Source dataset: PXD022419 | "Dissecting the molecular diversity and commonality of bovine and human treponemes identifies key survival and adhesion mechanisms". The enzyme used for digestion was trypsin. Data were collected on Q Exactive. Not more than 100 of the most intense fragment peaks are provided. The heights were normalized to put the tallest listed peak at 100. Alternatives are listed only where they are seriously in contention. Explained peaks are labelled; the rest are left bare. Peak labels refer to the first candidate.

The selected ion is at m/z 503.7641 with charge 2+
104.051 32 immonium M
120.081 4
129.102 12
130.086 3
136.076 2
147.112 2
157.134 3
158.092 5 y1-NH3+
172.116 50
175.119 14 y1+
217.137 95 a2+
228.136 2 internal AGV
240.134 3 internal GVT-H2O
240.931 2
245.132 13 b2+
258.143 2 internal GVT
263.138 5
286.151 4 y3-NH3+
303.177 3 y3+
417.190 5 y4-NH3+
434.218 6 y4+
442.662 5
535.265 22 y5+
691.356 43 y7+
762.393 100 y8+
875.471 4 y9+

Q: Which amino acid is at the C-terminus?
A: Arginine [R].

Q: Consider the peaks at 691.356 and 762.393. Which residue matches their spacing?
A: Peak-to-peak difference 71.037; matches alanine (A), residue mass 71.037.

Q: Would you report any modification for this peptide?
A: None to report.

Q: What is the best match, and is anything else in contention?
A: MLAGVTMGAR
P(correct): 99%
Could also be: none

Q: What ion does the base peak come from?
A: Peak m/z 762.393 -> y8+: the last 8 residues (AGVTMGAR), charge 1+.